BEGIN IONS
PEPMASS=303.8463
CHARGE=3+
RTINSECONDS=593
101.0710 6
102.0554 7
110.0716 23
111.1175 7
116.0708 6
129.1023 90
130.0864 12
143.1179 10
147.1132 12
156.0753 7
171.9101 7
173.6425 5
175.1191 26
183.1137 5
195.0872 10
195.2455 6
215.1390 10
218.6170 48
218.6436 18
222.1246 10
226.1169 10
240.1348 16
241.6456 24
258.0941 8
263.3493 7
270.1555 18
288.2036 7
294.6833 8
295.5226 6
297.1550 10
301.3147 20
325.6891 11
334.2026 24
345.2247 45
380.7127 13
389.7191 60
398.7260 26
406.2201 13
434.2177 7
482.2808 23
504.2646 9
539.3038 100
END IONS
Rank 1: IEKGHGIR
Match confidence: near certain
Modified residues: none
Formula: C39H68N14O11
Precursor mass error: -2.3 ppm
Intensity explained: 52%
Bond coverage: 7 of 7
From protein: Desmoplakin (Dsp, E9Q557)
Residues: 2371-2378
Protein's organism: Mus musculus
Order not fixed by the main ion series: none
Annotation:
539.3038 → y5
389.7191 → y7-18(2+)
345.2247 → y3
398.7260 → y7(2+)
175.1191 → y1
241.6456 → y4(2+)
334.2026 → y6(2+)
482.2808 → y4
110.0716 → H immonium
270.1555 → y5(2+)
325.6891 → y6-17(2+)
195.0872 → internal GH
215.1390 → a2
102.0554 → E immonium
288.2036 → y2

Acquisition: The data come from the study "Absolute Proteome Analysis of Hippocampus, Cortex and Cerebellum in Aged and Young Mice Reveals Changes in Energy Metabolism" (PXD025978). The sample is from Mus musculus. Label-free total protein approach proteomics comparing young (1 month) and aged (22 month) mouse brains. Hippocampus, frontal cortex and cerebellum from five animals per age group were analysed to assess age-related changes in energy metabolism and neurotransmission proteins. Brain regions lysed in SDS; MED FASP digestion with LysC then trypsin without cysteine alkylation; LC-MS/MS on Q Exactive HF; MaxQuant analysis with total protein approach quantification. Experimental condition: strain: C57BL/10J; extract: SDS lysate, MED FASP LysC and trypsin digest. Peptides were produced with trypsin as the protease. Mass spectrometer: Q Exactive HF. Fragmentation method: HCD.